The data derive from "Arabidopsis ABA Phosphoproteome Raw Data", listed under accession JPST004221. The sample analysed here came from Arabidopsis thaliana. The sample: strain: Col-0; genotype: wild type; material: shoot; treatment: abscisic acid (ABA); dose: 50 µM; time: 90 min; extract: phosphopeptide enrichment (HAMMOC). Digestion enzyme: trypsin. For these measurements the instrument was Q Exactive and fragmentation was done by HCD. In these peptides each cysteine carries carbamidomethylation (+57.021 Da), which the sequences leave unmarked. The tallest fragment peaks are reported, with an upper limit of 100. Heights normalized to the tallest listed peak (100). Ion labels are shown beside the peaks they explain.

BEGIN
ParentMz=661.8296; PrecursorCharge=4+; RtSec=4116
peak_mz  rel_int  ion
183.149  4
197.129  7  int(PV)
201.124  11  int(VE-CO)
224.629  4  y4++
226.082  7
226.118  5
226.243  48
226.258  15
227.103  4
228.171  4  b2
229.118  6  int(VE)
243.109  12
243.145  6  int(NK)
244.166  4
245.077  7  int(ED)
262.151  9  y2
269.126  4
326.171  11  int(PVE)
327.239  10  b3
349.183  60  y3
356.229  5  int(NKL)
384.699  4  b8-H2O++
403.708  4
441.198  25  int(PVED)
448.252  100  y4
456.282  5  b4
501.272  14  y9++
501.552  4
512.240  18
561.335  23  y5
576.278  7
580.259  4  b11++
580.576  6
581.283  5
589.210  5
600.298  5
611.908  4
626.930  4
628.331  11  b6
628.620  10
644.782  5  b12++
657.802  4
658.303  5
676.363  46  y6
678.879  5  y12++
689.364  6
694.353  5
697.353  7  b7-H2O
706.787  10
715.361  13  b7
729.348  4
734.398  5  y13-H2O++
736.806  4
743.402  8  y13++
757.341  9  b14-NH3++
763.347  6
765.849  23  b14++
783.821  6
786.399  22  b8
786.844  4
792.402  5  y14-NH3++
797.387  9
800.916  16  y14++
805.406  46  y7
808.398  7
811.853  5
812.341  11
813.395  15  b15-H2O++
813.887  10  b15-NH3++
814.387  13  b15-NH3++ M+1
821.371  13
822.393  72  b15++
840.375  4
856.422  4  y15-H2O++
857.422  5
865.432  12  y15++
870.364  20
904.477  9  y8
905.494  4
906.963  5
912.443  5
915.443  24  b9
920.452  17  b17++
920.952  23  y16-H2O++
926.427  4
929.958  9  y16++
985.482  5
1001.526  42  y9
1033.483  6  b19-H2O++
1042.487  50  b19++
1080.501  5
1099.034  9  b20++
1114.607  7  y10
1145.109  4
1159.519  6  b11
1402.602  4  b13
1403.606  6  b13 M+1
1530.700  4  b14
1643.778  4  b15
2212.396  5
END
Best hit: KVVEGDSAEEDENKLPVEDIVSSR
Match probability: 0.99
Monoisotopic mass: 2643.2875 Da
Matched intensity: 72%
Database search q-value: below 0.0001